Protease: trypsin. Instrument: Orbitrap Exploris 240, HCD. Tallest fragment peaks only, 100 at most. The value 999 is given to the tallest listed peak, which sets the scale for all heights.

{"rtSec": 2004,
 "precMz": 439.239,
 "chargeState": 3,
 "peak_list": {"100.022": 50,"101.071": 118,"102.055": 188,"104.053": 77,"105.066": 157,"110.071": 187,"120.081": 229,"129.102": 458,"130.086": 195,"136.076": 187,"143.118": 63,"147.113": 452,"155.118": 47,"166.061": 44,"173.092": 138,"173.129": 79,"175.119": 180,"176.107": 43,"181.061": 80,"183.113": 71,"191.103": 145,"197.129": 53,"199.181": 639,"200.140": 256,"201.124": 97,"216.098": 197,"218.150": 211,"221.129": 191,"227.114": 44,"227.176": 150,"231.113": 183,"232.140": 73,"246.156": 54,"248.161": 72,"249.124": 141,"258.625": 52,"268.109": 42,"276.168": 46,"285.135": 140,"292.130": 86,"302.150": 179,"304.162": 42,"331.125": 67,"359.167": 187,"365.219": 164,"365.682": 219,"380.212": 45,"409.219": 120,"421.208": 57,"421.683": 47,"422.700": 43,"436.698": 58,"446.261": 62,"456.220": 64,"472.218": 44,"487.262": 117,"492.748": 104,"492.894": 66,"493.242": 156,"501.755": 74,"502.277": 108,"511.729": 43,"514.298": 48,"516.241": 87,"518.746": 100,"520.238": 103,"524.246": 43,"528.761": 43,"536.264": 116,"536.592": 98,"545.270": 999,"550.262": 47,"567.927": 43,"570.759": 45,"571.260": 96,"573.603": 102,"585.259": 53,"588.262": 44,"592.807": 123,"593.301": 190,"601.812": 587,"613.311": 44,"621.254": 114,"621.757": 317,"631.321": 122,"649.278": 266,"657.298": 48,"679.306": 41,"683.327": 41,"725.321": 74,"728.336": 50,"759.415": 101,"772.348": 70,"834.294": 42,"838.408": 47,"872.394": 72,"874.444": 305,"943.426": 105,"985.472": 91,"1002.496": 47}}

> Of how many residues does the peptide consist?
Peptide length = 11 residues.

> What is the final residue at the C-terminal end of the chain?
Lysine, i.e. K.

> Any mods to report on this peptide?
None.

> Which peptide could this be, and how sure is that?
ILSQDKEHFAK (0.99)

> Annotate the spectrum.
imm(Q) 101.07; imm(E) 102.06; imm(H) 110.07; imm(F) 120.08; y1-H2O+ 129.10; y1-NH3+ 130.09; y1+ 147.11; y3++ 183.11; a2+ 199.18; y2-H2O+ 200.14; y2-NH3+ 201.12; internal-SQ 216.10; y2+ 218.15; b2+ 227.18; internal-HF 285.14; internal-SQD 331.13; y3+ 365.22; y6++ 380.21; y8-H2O++ 492.75; y8-NH3++ 493.24; y8++ 501.76; y4+ 502.28; y9-H2O++ 536.26; y9++ 545.27; y10-H2O++ 592.81; y10-NH3++ 593.30; y10++ 601.81; y5-H2O+ 613.31; y5+ 631.32; y6+ 759.42; y7+ 874.44; y8-NH3+ 985.47; y8+ 1002.50

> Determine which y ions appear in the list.
y1, y2, y3, y4, y5, y6, y7, y8, y9 and y10.

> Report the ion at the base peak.
Assignment for m/z 545.270: y9++, i.e. the last 9 residues (SQDKEHFAK), charge 2+.